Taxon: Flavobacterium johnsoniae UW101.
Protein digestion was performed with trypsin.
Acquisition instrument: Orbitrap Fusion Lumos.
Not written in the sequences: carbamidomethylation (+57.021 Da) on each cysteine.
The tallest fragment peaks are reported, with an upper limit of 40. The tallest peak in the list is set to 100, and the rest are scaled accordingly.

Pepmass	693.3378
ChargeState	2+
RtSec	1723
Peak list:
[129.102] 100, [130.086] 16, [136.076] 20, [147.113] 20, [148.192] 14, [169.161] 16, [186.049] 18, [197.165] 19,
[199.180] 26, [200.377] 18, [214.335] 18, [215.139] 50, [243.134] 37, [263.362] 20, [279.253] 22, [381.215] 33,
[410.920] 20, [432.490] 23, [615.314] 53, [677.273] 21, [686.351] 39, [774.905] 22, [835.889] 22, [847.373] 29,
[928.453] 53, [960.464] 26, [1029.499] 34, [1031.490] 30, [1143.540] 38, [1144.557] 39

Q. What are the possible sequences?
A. IENTNQASFSFK
Match confidence: almost certain

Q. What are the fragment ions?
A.
147.113  y1
381.215  y3
615.314  y5
686.351  y6
928.453  y8
1029.499  y9
1143.540  y10
243.134  b2
129.102  y1-H2O
130.086  y1-NH3
215.139  a2

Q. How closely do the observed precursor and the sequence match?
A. The calculated m/z equals 693.3384; accordingly, the error equals -0.9 ppm.

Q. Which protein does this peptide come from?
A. Gingipain domain-containing protein (Fjoh_1556, A5FJM8), residues 483 to 494.

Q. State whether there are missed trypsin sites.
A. No.

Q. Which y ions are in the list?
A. y1, y3, y5, y6, y8, y9 and y10.